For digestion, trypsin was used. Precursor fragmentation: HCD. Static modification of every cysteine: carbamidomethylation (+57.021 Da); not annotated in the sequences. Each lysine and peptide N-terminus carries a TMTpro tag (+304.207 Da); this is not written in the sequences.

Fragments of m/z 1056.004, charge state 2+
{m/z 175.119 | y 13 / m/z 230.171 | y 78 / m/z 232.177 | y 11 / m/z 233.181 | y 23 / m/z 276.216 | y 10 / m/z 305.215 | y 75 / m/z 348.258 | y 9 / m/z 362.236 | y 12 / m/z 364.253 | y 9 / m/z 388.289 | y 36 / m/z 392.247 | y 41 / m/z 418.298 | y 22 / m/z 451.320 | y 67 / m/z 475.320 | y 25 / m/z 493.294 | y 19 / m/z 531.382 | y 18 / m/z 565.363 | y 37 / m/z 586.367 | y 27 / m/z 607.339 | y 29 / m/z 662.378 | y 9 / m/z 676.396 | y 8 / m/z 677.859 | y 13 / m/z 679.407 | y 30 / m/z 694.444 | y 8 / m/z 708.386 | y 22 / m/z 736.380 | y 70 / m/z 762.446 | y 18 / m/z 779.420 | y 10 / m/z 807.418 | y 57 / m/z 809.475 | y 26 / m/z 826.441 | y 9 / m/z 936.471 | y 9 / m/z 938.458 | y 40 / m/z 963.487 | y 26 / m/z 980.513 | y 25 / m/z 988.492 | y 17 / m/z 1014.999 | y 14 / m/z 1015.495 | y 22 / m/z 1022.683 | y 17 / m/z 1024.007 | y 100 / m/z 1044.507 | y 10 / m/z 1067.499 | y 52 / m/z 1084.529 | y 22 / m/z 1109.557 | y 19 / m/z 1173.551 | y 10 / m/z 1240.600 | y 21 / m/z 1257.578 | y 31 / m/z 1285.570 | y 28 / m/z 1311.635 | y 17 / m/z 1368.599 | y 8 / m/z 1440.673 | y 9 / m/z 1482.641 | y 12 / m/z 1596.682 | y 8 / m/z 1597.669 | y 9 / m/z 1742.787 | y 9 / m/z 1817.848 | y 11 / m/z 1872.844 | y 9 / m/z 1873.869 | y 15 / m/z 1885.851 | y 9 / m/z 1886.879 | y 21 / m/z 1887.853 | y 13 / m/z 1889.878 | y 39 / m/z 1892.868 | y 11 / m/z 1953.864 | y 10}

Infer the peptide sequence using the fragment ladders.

In neutral form, the 2+ precursor at m/z 1056.004 has a mass of 2109.993 Da.

y series, read from the C-terminus, starting from water plus a proton (19.018):
y1 451.320: +432.302 = K(+304.21)
y2 565.363: +114.043 = N
y3 679.407: +114.044 = N
y4 826.441: +147.034 = M(+15.99)
y(n) 1044.507: +218.066 = maybe A + M(+15.99), or M + S; order not shown
y(n) 1173.551: +129.044 = E
Step from the last y ion to MH+: 937.45 = residues left unassigned

Beginning at a proton (1.007), read the b ions from the N-terminus:
b1 392.247: +391.240 = S with the terminal +304.21
b2 493.294: +101.047 = T
b3 607.339: +114.045 = N
b4 736.380: +129.041 = E
b5 807.418: +71.038 = A
b6 938.458: +131.040 = M
b7 1067.499: +129.041 = E
b(n) 1285.570: +218.071 = maybe A + M(+15.99), or M + S; order not shown

That gives STNEAME<gap 218.071>M(+15.99)NNK; these steps do not settle the rest.

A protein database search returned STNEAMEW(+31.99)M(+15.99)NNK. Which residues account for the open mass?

W(+31.99) weighs 218.069, for the gap of 218.071.
The peptide's calculated mass is 2109.996 Da.

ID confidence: 90%
Annotation: y1+ at 451.320; y2+ at 565.363; y3+ at 679.407; y4+ at 826.441; y5+ at 1044.507; y6+ at 1173.551; b1+ at 392.247; b2+ at 493.294; b3+ at 607.339; b4+ at 736.380; b5+ at 807.418; b6+ at 938.458; b7+ at 1067.499; b8+ at 1285.570; y3-NH3+ at 662.378; y4-CH4SO+ at 762.446; y5-CH4SO+ at 980.513; y6-CH4SO+ at 1109.557; y7-CH4SO+ at 1240.600; y8-CH4SO+ at 1311.635; y9-CH4SO+ at 1440.673; b9-CH4SO+ at 1368.599; b10-CH4SO+ at 1482.641; a1+ at 364.253; a4+ at 708.386; a5+ at 779.420; a8+ at 1257.578; p-CH4SO++ at 1024.007; whole tag at 305.215